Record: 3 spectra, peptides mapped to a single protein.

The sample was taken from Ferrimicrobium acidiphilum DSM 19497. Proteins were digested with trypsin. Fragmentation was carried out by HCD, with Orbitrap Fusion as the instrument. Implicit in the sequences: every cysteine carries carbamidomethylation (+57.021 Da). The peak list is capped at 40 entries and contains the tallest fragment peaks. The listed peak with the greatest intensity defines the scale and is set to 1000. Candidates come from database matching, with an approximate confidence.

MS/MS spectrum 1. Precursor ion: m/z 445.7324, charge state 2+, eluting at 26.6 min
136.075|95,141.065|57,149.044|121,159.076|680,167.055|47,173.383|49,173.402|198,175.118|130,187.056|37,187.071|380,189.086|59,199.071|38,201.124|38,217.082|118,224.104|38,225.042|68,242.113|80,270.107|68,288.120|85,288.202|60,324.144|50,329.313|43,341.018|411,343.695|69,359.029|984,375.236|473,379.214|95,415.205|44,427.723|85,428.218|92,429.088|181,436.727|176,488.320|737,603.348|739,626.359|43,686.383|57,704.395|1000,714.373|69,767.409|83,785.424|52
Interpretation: DATDLSLR
Probability: 99%
Peak annotations: 704.395 -> y6 | 603.348 -> y5 | 488.320 -> y4 | 159.076 -> a2 | 375.236 -> y3 | 187.071 -> b2 | 436.727 -> precursor-H2O^2 | 175.118 -> y1 | 217.082 -> int. TD | 379.214 -> y7-H2O^2 | 288.120 -> b3 | 343.695 -> y6-H2O^2 | 270.107 -> b3-H2O | 288.202 -> y2 | 189.086 -> int. TD-CO | 686.383 -> y6-H2O | 199.071 -> int. TD-H2O | 201.124 -> int. LS

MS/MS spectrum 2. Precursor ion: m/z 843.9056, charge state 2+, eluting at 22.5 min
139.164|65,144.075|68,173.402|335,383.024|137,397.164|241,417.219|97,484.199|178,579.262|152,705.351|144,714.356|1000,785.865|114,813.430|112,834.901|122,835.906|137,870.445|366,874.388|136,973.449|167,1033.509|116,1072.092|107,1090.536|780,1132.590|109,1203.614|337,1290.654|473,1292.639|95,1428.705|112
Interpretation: VCHSLGYGVPAENQR
Probability: 99%
Peak annotations: 714.356 -> y6 | 1090.536 -> y10 | 1290.654 -> y12 | 870.445 -> y8 | 1203.614 -> y11 | 397.164 -> b3 | 484.199 -> b4 | 973.449 -> b9 | 579.262 -> b5-H2O | 705.351 -> y13-H2O^2 | 874.388 -> b8 | 834.901 -> precursor-H2O^2 | 1033.509 -> y9 | 785.865 -> y14-NH3^2 | 813.430 -> y7 | 417.219 -> y3

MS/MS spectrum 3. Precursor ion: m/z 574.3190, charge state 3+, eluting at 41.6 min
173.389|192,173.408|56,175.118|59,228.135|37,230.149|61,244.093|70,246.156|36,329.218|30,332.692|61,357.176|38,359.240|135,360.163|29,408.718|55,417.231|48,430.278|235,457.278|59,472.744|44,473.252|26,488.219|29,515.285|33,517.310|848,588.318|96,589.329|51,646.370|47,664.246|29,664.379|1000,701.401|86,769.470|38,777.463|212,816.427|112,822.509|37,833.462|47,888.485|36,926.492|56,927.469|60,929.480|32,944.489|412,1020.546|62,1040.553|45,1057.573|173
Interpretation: TKVQMIDQLFSAIAR
Probability: 99%
Peak annotations: 664.379 -> y6 | 517.310 -> y5 | 944.489 -> b8 | 430.278 -> y4 | 777.463 -> y7 | 1057.573 -> b9 | 359.240 -> y3 | 816.427 -> b7 | 588.318 -> b5 | 701.401 -> b6 | 244.093 -> int. DQ | 1020.546 -> y9 | 332.692 -> y6^2 | 230.149 -> b2 | 927.469 -> b8-NH3 | 457.278 -> b4 | 175.118 -> y1 | 408.718 -> b7^2 | 646.370 -> y6-H2O | 1040.553 -> b9-NH3 | 472.744 -> b8^2 | 357.176 -> int. IDQ | 228.135 -> int. VQ | 246.156 -> y2 | 329.218 -> b3 | 488.219 -> int. QMID

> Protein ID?
Uncharacterized protein (FEAC_07730, A0A0D8FWN4).

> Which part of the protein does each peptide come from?
TKVQMIDQLFSAIAR (63-77), VCHSLGYGVPAENQR (92-106), DATDLSLR (233-240).

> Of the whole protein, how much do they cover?
covered=38; length=331 residues; coverage=11%